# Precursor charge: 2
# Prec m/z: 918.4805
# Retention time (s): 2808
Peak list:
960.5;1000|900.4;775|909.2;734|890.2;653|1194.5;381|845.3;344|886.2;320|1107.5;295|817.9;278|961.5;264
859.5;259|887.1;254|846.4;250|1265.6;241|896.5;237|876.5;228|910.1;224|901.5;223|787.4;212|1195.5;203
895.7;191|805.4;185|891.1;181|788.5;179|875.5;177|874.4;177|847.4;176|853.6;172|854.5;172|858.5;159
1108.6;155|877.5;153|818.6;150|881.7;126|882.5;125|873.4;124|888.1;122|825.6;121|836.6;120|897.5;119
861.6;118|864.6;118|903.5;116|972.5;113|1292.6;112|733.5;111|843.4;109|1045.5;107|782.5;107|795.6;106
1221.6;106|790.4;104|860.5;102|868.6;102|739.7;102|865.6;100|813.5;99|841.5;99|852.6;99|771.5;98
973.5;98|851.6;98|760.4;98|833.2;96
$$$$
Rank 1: ILVNMASFPEC(+57.02)TAAAIK
Conf.: 0.90
Modifications: carbamidomethylation on C11
Elemental formula: C81H134N20O24S2
Theoretical neutral mass: 1834.9321 Da
Precursor mass error: +7.8 ppm
Intensity explained: 29%
Bond coverage: 4 of 16
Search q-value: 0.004
Observed mass: 1834.946 Da
Termini: one end was not made by the enzyme
Matched peaks:
ion	m/z
b8-H2O	858.5
b8	876.5
b8 M+1	877.5
parent-H2O++	909.2
y9	960.5
y9 M+1	961.5
y10	1107.5
y10 M+1	1108.6
y11	1194.5
y11 M+1	1195.5
y12	1265.6

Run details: Sample details: run type: standard; material: synthetic tryptic peptide pool. The instrument in this experiment was Orbitrap Fusion ETD; ions were fragmented by CID. Low-resolution MS/MS; allow 0.5 m/z on fragment masses. No biological sample was used; the peptides were synthesised.